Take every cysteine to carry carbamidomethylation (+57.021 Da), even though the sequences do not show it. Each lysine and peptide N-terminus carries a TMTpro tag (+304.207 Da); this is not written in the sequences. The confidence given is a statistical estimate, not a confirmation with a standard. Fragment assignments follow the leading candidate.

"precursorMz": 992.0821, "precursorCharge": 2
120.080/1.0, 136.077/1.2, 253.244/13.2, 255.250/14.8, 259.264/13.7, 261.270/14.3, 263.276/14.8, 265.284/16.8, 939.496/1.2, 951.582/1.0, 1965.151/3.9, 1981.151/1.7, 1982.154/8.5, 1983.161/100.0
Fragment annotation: 951.582 (y_6) | 1983.161 (precursor)
Leading candidate: LISEEGVSSLNVK
Est. probability: 60%
Measured neutral mass: 1982.150 Da

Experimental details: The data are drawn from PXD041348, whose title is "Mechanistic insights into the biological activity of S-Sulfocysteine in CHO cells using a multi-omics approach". This one is from Cricetulus griseus. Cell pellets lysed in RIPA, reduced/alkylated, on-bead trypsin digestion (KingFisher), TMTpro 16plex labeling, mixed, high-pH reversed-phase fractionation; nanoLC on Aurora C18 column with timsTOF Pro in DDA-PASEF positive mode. The sample: run type: fraction series; strain: CHO-K1 GS; material: cells; extract: tryptic peptides, high pH reversed-phase fraction; fraction: fraction 3. Enzyme: trypsin. What were the spectra measured on? timsTOF Pro.